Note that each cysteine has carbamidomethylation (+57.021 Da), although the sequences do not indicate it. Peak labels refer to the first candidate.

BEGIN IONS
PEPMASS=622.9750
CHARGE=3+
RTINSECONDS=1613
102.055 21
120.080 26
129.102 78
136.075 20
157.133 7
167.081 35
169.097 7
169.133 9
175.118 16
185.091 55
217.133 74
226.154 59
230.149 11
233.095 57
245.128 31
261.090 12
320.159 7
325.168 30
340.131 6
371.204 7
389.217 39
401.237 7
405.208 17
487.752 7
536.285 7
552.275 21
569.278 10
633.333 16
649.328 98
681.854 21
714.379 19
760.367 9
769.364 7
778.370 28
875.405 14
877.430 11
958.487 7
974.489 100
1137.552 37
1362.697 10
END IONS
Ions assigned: 102.055 a1, 120.080 imm F, 136.075 imm Y, 175.118 y1, 217.133 int PF-28, 226.154 int PK, 233.095 a2, 245.128 int PF, 261.090 b2, 325.168 y5(2+), 340.131 b3-18, 389.217 int PKY, 405.208 y3, 487.752 y8(2+), 536.285 int FPKY, 552.275 y4, 569.278 y9(2+), 633.333 y10(2+), 649.328 y5, 681.854 y11(2+), 714.379 int PKYPVE, 778.370 y6, 875.405 b7-18, 877.430 y7, 974.489 y8, 1137.552 y9, 1362.697 y11
Interpretation: EMPFPKYPVEPFTER, probability 99%
Modified residues: none | Backbone bonds with an ion: 11 of 14 | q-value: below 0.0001 | Observed mass: 1865.903 Da

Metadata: Protease for the digest: trypsin. Data acquired on Orbitrap Exploris 480.